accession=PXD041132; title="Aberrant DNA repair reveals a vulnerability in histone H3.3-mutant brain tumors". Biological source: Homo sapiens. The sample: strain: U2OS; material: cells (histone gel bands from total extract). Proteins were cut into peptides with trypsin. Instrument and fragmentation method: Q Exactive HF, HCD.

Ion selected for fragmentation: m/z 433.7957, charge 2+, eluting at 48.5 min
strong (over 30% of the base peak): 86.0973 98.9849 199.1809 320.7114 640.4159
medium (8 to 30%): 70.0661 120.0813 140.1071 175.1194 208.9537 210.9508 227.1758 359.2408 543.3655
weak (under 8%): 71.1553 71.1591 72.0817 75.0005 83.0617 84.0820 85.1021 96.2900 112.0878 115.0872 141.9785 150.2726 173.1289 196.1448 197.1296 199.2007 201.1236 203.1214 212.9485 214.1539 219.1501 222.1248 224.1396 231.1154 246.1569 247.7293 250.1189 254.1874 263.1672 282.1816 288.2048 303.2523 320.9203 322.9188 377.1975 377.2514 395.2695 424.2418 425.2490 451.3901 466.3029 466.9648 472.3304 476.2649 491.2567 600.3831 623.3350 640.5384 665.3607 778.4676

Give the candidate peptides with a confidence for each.
#1 LLPK[Propionyl]LAR | 90%

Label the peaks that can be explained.
- y1 +R, 175.1194
- y2 +A, 246.1569
- y3 +L, 359.2408
- y4 +K[Propionyl], 543.3655
- y5 +P, 640.4159
- y5^2+, 320.7114
- y6^2+ +L, 377.2514
- b2 +LL, 227.1758
- a2, 199.1809
- internal PK[Propionyl]-28, 254.1874
- internal PK[Propionyl], 282.1816
- internal LPK[Propionyl], 395.2695
- internal PK[Propionyl]LA, 466.3029
- imm P, 70.0661
- imm L/I, 86.0973
- imm R-17, 112.0878

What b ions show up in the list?
b2.